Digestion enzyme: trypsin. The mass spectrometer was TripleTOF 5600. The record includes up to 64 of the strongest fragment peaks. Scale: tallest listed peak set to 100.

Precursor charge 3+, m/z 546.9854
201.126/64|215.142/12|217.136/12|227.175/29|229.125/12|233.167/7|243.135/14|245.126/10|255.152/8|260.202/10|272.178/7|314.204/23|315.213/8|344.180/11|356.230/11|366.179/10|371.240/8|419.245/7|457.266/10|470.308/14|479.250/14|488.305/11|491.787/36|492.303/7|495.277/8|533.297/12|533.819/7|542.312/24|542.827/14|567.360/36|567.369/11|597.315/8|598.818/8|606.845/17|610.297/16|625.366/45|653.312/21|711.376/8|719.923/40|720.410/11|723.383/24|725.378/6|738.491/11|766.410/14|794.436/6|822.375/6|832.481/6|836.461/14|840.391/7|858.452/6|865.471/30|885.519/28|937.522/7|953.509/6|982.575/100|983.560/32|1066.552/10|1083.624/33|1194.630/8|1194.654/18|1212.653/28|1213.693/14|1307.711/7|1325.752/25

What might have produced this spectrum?
SLLIETPFIHDILK (99%)

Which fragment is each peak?
201.126 → b2
227.175 → internal LL
243.135 → internal IE
260.202 → y2
314.204 → b3
344.180 → internal IET
366.179 → internal IHD
457.266 → internal LIET
488.305 → y4
491.787 → y8++
542.312 → y9++
606.845 → y10++
610.297 → internal PFIHD
625.366 → y5
719.923 → y12++
723.383 → internal PFIHDI
885.519 → y7
982.575 → y8
1083.624 → y9
1194.654 → y10-H2O
1212.653 → y10
1307.711 → y11-H2O
1325.752 → y11